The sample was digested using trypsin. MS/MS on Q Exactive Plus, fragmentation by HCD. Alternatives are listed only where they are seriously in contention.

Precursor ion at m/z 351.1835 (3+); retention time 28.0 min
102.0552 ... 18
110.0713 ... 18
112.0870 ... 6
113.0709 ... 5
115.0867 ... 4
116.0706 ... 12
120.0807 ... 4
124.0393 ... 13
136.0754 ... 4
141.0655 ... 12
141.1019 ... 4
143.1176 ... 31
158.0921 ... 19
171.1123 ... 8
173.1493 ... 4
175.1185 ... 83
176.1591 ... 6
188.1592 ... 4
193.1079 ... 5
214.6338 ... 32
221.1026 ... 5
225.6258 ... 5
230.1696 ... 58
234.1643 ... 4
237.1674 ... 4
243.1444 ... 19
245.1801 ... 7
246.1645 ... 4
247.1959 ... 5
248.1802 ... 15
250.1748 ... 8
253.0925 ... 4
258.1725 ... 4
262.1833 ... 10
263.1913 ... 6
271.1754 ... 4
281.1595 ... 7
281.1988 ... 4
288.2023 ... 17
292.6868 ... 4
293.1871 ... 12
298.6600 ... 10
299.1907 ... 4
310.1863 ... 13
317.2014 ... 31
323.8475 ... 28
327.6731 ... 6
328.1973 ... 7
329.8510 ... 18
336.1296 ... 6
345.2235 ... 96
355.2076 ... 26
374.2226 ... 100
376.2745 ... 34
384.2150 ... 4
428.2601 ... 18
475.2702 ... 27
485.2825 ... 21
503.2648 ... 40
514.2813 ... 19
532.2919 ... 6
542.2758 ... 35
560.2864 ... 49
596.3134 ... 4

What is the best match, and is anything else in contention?
- (+229.16)-SGEGM(+15.99)GIR	0.99

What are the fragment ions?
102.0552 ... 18 imm(E)
110.0713 ... 18 ?
112.0870 ... 6 imm(R-NH3)
113.0709 ... 5 ?
115.0867 ... 4 ?
116.0706 ... 12 ?
120.0807 ... 4 ?
124.0393 ... 13 ?
136.0754 ... 4 ?
141.0655 ... 12 ?
141.1019 ... 4 ?
143.1176 ... 31 GI-CO internal
158.0921 ... 19 y1-NH3+
171.1123 ... 8 GI internal
173.1493 ... 4 ?
175.1185 ... 83 y1+
176.1591 ... 6 ?
188.1592 ... 4 ?
193.1079 ... 5 ?
214.6338 ... 32 ?
221.1026 ... 5 ?
225.6258 ... 5 ?
230.1696 ... 58 whole tag
234.1643 ... 4 ?
237.1674 ... 4 ?
243.1444 ... 19 ?
245.1801 ... 7 ?
246.1645 ... 4 ?
247.1959 ... 5 ?
248.1802 ... 15 ?
250.1748 ... 8 ?
253.0925 ... 4 ?
258.1725 ... 4 ?
262.1833 ... 10 ?
263.1913 ... 6 ?
271.1754 ... 4 y2-NH3+
281.1595 ... 7 ?
281.1988 ... 4 ?
288.2023 ... 17 y2+
292.6868 ... 4 ?
293.1871 ... 12 ?
298.6600 ... 10 ?
299.1907 ... 4 ?
310.1863 ... 13 ?
317.2014 ... 31 b1+
323.8475 ... 28 ?
327.6731 ... 6 ?
328.1973 ... 7 y3-NH3+
329.8510 ... 18 parent-CH4SO+++
336.1296 ... 6 ?
345.2235 ... 96 y3+
355.2076 ... 26 ?
374.2226 ... 100 b2+
376.2745 ... 34 ?
384.2150 ... 4 ?
428.2601 ... 18 y4-CH4SO+
475.2702 ... 27 a3+
485.2825 ... 21 y5-CH4SO+
503.2648 ... 40 b3+
514.2813 ... 19 ?
532.2919 ... 6 a4+
542.2758 ... 35 b4-H2O+
560.2864 ... 49 b4+
596.3134 ... 4 ?